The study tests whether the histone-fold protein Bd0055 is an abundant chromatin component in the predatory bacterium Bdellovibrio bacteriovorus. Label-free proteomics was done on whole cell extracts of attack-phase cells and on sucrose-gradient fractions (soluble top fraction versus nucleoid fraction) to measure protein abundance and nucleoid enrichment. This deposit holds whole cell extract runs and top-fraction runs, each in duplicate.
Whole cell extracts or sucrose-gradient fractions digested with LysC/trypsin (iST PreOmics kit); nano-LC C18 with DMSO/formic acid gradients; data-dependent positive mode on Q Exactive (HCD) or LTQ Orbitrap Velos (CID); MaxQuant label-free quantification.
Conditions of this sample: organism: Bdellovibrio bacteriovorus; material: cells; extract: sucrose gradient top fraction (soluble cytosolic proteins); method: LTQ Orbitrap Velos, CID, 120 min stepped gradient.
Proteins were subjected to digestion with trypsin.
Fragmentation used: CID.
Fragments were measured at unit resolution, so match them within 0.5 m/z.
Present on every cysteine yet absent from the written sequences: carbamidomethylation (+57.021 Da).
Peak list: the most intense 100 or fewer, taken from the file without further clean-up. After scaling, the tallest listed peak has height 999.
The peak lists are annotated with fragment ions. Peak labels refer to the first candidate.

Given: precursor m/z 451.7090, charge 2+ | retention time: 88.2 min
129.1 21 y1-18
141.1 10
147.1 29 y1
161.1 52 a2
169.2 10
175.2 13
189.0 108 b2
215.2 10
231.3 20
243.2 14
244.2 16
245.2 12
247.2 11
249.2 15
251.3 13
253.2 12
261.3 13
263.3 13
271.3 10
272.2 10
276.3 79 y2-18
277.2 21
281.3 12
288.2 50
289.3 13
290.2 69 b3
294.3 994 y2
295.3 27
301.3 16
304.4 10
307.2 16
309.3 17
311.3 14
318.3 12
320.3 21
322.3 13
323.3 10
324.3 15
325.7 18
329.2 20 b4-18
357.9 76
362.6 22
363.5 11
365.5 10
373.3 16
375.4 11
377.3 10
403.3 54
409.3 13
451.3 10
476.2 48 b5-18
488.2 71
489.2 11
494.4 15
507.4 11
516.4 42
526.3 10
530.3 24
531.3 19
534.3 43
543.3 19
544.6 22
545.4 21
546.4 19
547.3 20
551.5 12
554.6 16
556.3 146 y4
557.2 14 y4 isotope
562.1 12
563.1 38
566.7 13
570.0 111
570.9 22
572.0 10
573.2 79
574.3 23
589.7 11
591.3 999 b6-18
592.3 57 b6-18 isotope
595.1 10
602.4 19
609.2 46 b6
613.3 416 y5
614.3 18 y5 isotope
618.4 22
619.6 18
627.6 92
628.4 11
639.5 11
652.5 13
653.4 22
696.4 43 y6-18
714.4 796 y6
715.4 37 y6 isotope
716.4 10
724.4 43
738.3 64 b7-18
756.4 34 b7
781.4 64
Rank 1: GMTGFDFK
Match confidence: 99%
Mods: none | Calculated monoisotopic mass: 901.4004 Da | Precursor mass error: +3.4 ppm | Bonds covered: 5 of 7 | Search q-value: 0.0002 | Taxon: Bdellovibrio bacteriovorus | Precursor neutral mass: 901.403 Da | Residues whose order the peaks leave open: G1-M2, F5-D6